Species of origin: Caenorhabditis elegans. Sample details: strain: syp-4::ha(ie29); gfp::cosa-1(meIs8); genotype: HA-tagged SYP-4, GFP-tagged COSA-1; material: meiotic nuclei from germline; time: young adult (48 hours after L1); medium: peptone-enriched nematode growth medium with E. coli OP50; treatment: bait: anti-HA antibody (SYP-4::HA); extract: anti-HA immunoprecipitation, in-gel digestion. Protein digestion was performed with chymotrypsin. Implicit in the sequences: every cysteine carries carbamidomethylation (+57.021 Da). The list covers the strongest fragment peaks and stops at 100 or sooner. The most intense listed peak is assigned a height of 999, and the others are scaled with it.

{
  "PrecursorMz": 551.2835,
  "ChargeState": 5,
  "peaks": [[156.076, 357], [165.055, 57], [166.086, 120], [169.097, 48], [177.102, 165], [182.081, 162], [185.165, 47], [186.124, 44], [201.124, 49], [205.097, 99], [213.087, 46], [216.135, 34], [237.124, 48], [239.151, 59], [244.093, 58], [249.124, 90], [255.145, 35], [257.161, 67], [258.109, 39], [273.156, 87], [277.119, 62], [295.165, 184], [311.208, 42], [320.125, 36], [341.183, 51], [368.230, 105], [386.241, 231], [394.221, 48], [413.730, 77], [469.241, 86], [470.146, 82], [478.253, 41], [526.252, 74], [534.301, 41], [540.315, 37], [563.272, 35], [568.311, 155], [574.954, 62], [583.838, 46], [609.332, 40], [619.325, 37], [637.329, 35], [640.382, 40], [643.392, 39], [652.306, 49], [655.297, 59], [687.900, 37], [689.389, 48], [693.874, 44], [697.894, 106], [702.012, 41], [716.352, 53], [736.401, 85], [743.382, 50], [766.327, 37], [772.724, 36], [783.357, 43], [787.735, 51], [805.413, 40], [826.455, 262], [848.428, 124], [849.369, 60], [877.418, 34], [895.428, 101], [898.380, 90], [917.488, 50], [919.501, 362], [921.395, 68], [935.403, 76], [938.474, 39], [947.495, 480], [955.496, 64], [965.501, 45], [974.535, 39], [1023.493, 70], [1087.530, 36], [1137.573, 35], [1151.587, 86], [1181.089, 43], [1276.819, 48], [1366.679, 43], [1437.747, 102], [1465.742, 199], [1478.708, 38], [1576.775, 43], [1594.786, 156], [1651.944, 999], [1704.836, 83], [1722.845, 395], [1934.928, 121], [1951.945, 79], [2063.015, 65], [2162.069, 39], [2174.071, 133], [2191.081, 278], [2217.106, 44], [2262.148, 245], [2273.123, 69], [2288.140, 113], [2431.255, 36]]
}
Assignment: KQHEEKDQKNTVEQPDKGAVPAYL
ID confidence: almost certain
Mods: none | Formula: C119H190N34O41 | Monoisotopic mass: 2751.3828 Da | Mass error: -0.6 ppm | Intensity explained: 29% | Protein match: Ribosome biogenesis protein NSA2 homolog (CELE_W09C5.1, G5EFH0) | Location: 66-89 | Organism: Caenorhabditis elegans | Precursor neutral mass: 2751.381 Da
Interpreted peaks:
b2-H2O	239.151
b2	257.161
y2	295.165
int(PDK)	341.183
b3	394.221
int(QPDK)	469.241
int(PDKGAV)	568.311
b14^3	574.954
b5	652.306
y13^2	693.874
b7-H2O	877.418
b7	895.428
b8	1023.493
b19-NH3^2	1087.530
b9	1151.587
b11	1366.679
a12	1437.747
b12	1465.742
b13-H2O	1576.775
b13	1594.786
b14-H2O	1704.836
b14	1722.845
b16	1934.928
b17	2063.015
b19-NH3	2174.071
b19	2191.081
b20-NH3	2273.123